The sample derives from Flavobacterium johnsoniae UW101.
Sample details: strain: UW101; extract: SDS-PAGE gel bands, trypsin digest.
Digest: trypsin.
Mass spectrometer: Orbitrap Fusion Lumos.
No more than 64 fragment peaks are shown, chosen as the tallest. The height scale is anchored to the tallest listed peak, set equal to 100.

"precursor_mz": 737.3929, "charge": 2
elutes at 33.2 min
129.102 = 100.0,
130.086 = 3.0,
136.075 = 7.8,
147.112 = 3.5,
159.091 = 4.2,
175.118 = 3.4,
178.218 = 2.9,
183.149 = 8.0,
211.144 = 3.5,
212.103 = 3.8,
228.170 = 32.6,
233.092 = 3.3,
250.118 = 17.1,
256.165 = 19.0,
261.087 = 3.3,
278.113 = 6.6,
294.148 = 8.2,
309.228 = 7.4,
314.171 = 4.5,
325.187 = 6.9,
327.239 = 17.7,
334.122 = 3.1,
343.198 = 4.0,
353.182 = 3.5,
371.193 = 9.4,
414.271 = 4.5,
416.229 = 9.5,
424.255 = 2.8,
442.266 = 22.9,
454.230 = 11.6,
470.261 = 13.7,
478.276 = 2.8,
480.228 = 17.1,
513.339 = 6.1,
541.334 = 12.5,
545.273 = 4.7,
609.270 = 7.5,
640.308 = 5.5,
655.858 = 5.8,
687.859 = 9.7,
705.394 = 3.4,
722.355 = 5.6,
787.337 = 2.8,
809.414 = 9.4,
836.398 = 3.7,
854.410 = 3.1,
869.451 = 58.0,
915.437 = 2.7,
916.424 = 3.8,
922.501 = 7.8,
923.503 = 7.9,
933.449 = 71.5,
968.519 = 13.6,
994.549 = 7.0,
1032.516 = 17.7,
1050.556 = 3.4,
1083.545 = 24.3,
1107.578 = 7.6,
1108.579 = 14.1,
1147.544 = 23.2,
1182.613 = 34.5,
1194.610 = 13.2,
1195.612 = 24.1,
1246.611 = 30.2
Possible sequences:
  VKVDVPNLEWM(ox)K - secure, 99%
Modifications: oxidation on M11 | Molecular formula: C67H108N16O19S | Precursor error: +1.0 ppm | Explained intensity: 75% | Bonds covered: 11 of 11 | From protein: Uncharacterized protein (Fjoh_3246, A5FEV3) | Location: 1067-1078 | Observed mass: 1472.771 Da
Annotated peaks: y1 147.112, y2 294.148, y3 480.228, y4 609.270, y5 722.355, y6 836.398, y7 933.449, y8 1032.516, y9 1147.544, y10 1246.611, y11²⁺ 687.859, b2 228.170, b3 327.239, b4 442.266, b5 541.334, b9 994.549, y1-H2O 129.102, y1-NH3 130.086, y3-CH4SO 416.229, y4-CH4SO 545.273, y7-CH4SO 869.451, y7-H2O 915.437, y7-NH3 916.424, y8-CH4SO 968.519, y9-CH4SO 1083.545, y10-CH4SO 1182.613, y11-CH4SO²⁺ 655.858, b2-NH3 211.144, b3-H2O 309.228, b4-H2O 424.255, a4 414.271, a5 513.339, parent-CH4SO²⁺ 705.394, internal VDV 314.171, internal PNL 325.187, internal KVD 343.198, internal PNLE 454.230, internal PNLEW 640.308, imm(W) 159.091
Probable second peptide in the scan: NYSGGAITTEFGVR (2+, m/z 736.36): y1 175.118, b2 278.113, y4 478.276, y7 809.414, y8 922.501, y10 1050.556, y11 1107.578, y12 1194.610